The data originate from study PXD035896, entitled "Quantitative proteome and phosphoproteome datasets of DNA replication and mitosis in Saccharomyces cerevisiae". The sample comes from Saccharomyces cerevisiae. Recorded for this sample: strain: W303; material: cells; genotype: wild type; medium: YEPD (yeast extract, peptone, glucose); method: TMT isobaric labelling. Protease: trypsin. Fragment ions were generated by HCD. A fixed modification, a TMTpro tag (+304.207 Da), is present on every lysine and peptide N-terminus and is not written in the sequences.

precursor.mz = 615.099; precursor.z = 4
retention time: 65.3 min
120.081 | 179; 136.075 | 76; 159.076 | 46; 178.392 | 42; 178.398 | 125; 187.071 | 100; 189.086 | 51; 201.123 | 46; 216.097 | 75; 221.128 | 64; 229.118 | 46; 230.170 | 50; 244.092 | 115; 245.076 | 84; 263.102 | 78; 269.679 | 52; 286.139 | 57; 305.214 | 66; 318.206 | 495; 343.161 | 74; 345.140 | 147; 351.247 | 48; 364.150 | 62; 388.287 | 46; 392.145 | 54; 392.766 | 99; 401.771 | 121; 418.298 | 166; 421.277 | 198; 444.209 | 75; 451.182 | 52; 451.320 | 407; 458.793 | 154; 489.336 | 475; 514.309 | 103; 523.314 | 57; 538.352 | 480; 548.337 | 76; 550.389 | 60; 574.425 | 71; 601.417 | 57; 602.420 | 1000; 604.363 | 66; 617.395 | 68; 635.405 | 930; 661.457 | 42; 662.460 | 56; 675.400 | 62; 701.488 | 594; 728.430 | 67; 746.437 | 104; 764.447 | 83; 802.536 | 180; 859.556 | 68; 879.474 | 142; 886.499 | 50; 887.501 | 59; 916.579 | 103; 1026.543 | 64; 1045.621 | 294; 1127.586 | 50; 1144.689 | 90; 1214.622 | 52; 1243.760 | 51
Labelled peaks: 451.320 y1 +K, 538.352 y2 +S, 269.679 y2²⁺, 635.405 y3 +P, 318.206 y3²⁺, 764.447 y4 +E, 879.474 y5 +D, 1026.543 y6 +F, 1127.586 y7 +T, 1214.622 y8 +S, 418.298 b1 +L, 489.336 b2 +A, 602.420 b3 +L, 701.488 b4 +V, 802.536 b5 +T, 859.556 b6 +G, 916.579 b7 +G, 1045.621 b8 +E, 1144.689 b9 +V, 1243.760 b10 +V, 617.395 y3-H2O, 746.437 y4-H2O, 574.425 a3, 159.076 int TG, 187.071 int GE, 189.086 int ST, 201.123 int VT, 216.097 int TGG, 229.118 int EV, 244.092 int GGE, 245.076 int DE, 263.102 int FD, 286.139 int GEV, 343.161 int GGEV, 345.140 int TGGE, 364.150 int TFD, 392.145 int FDE, 451.182 int STFD, 120.081 imm(F), 305.214 cleaved tag
Sequence: LALVTGGEVVSTFDEPSK
Posterior probability: 99%
Chemical formula: C98[13C]14H183N21[15N]4O35 | Theoretical neutral mass: 2456.3660 Da | Matched intensity: 80% | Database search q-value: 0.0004 | Source protein: T-complex protein 1 subunit beta (CCT2, P39076) | Species: Saccharomyces cerevisiae